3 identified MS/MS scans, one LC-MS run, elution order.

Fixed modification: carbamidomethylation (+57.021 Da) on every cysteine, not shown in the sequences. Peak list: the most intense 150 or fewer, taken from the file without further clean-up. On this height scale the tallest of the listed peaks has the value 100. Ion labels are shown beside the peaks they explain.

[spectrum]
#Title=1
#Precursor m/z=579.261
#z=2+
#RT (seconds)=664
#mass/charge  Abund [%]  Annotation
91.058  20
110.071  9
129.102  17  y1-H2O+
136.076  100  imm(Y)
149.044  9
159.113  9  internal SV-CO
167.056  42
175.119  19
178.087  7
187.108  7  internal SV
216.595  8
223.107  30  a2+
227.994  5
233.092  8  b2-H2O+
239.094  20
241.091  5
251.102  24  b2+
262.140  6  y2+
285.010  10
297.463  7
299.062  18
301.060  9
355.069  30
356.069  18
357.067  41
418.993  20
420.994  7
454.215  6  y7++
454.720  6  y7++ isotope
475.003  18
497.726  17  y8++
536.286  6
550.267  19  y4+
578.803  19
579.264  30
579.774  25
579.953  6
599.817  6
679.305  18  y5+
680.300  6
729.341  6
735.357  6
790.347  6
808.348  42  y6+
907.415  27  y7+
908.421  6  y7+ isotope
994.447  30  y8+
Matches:
1. YSVEECKDK [very high, 99%]
Calculated mass: 1156.5070 Da; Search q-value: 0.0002; Taxon: Frankia alni; Stretches of unproven order: C6-K7, D8-K9

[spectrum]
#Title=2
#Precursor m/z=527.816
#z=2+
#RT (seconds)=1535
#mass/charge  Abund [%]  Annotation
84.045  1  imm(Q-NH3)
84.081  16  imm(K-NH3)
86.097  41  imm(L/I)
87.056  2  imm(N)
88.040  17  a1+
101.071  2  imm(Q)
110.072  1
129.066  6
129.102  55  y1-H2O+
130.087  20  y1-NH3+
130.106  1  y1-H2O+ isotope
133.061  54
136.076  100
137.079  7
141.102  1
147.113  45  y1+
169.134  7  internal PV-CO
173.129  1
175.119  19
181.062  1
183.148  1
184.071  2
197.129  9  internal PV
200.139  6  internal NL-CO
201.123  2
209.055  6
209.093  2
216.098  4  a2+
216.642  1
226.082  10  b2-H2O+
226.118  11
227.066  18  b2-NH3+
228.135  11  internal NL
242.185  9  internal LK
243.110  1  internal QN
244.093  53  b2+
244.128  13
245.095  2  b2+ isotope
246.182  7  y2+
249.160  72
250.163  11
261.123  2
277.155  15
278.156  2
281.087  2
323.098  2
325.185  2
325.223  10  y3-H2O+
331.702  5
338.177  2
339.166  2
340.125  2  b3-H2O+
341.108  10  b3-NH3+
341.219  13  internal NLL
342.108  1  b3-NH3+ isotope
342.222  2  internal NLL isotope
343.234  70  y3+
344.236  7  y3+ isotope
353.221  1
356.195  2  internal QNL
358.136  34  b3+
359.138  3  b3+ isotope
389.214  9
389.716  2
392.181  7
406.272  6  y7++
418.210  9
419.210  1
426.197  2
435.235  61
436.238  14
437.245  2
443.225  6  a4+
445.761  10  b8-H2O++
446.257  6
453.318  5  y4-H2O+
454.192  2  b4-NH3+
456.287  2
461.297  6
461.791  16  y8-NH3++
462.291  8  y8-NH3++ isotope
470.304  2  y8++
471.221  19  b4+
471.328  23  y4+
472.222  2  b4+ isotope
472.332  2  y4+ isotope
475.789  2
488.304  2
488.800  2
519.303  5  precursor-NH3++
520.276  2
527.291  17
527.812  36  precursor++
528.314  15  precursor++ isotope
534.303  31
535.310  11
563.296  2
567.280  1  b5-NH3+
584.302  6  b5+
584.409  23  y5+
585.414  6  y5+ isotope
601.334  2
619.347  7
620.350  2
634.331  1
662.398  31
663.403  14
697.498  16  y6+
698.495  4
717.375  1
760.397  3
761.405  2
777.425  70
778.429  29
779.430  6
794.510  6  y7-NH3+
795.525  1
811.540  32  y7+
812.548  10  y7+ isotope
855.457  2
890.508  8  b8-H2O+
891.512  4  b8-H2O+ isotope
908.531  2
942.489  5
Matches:
1. DQNLLKPVK [very high, 99%]
Calculated mass: 1053.6182 Da; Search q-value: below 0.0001; Taxon: Frankia alni; Stretches of unproven order: none

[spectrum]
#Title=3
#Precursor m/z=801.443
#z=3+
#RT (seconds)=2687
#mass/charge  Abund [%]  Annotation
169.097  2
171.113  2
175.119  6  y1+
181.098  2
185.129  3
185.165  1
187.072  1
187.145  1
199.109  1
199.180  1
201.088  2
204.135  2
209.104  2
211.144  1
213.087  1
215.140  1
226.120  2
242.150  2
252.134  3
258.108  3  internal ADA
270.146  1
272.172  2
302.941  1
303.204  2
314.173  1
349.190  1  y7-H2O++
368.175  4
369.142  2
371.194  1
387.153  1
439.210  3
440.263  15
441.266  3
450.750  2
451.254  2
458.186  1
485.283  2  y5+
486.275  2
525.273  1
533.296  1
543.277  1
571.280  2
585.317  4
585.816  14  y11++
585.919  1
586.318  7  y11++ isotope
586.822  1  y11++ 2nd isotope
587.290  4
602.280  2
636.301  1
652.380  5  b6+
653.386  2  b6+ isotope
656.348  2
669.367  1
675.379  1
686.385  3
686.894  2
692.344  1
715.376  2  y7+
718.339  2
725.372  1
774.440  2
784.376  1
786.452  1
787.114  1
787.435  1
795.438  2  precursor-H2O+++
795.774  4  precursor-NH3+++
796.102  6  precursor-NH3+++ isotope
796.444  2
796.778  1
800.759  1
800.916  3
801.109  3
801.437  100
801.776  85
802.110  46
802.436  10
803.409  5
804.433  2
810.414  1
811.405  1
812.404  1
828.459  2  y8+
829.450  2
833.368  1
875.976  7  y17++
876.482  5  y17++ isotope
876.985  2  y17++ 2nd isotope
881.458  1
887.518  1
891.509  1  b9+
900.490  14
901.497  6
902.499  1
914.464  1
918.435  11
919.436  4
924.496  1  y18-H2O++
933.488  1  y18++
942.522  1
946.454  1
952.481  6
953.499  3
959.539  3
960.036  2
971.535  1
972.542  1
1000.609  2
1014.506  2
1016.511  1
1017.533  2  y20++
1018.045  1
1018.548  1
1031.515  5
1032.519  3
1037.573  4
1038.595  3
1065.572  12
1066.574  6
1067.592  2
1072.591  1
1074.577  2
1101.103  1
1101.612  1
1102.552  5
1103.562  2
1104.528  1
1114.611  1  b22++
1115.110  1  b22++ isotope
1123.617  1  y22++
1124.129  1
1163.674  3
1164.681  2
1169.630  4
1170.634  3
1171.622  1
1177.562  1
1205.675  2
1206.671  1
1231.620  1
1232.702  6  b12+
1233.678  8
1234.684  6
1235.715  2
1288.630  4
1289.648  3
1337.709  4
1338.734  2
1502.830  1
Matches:
1. RIVPADAPAILDGERLTEPAAAR [high, 90%]
Calculated mass: 2401.3078 Da; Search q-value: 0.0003; Taxon: Frankia alni; Stretches of unproven order: I2-V3, P4-A5, A7-A9, I10-D12, G13-R15, T17-E18, P19-A22

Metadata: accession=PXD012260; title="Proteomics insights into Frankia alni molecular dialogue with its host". Taxonomy: Frankia alni ACN14a. The protease used was trypsin. MS instrument: Q Exactive.